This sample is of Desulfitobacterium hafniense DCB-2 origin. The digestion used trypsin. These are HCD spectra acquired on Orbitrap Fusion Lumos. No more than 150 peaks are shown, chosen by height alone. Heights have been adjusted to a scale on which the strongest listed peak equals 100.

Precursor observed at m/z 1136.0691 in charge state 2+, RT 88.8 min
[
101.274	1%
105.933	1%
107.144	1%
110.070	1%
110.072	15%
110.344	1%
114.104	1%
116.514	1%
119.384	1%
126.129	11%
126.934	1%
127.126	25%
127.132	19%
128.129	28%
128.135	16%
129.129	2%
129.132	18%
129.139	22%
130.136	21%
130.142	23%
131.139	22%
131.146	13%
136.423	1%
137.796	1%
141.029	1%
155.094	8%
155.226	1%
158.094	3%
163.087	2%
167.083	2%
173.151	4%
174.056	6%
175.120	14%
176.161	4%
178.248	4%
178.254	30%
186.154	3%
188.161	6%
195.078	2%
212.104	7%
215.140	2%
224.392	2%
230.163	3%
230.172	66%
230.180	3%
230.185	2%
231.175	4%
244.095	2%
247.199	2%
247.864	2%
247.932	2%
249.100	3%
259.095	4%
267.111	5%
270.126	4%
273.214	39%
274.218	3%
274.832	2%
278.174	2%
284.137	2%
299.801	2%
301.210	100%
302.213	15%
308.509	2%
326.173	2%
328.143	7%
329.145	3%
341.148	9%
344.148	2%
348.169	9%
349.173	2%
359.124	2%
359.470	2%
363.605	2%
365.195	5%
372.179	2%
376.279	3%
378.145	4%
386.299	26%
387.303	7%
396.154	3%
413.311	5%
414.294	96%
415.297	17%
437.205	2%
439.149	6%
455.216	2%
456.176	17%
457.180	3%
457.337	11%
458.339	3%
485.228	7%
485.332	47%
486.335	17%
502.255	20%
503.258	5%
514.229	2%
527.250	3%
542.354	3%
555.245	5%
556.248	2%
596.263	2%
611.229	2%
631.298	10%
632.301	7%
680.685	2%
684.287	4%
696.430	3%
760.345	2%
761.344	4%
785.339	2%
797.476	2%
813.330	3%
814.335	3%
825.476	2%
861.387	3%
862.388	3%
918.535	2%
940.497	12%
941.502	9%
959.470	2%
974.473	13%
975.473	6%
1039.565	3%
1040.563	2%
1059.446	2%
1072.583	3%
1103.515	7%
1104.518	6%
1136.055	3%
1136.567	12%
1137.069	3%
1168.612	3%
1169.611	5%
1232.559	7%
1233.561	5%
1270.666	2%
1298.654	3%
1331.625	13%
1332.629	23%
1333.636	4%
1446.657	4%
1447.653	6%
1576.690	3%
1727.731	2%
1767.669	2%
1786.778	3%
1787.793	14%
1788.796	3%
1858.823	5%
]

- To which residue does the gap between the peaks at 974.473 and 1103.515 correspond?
  The observed gap, 129.042, agrees with the residue mass of glutamate (E), 129.043.

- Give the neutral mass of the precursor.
  Computed: 2270.124 Da. Method: (m/z − 1.00728) × 2.

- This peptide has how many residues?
  It has 17 residues.

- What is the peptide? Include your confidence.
  [TMT6plex]-ALAPNEDVEELTEEHW[Trp->Kynurenin]R [0.90]

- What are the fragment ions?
  175.120 y1, 365.195 y2, 502.255 y3, 631.298 y4, 760.345 y5, 861.387 y6, 974.473 y7, 1103.515 y8, 1232.559 y9, 1331.625 y10, 1446.657 y11, 1786.778 y14, 301.210 b1, 414.294 b2, 485.332 b3, 696.430 b5, 825.476 b6, 940.497 b7, 1039.565 b8, 1168.612 b9, 158.094 y1-NH3, 348.169 y2-NH3, 485.228 y3-NH3, 273.214 a1, 386.299 a2, 457.337 a3, 797.476 a6, 212.104 int(PN), 215.140 int(LT), 244.095 int(NE), 249.100 int(EH-H2O), 259.095 int(EE), 267.111 int(EH), 328.143 int(HW[Trp->Kynurenin]), 341.148 int(PNE), 344.148 int(EDV), 359.124 int(NED), 372.179 int(EEL), 378.145 int(EEH-H2O), 396.154 int(EEH), 456.176 int(PNED), 555.245 int(PNEDV), 684.287 int(PNEDVE), 110.072 H immonium, 230.172 whole tag, 126.129 reporter ion, 127.126 reporter ion, 127.132 reporter ion, 128.129 reporter ion, 128.135 reporter ion, 129.129 reporter ion, 129.132 reporter ion, 129.139 reporter ion, 130.136 reporter ion, 130.142 reporter ion, 131.139 reporter ion, 131.146 reporter ion, 231.175 whole tag 13C, 274.218 a1 13C, 302.213 b1 13C, 329.145 int(HW[Trp->Kynurenin]) 13C, 349.173 y2-NH3 13C, 387.303 a2 13C, 415.297 b2 13C, 457.180 int(PNED) 13C, 458.339 a3 13C, 486.335 b3 13C, 503.258 y3 13C, 556.248 int(PNEDV) 13C, 632.301 y4 13C, 862.388 y6 13C, 941.502 b7 13C, 975.473 y7 13C, 1040.563 b8 13C, 1104.518 y8 13C, 1233.561 y9 13C, 1447.653 y11 13C

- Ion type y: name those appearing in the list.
  y1, y2, y3, y4, y5, y6, y7, y8, y9, y10, y11 and y14.

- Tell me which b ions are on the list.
  b1, b2, b3, b5, b6, b7, b8 and b9.

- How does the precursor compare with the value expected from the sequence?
  The m/z calculates to 1136.0582, so the error is +9.6 ppm.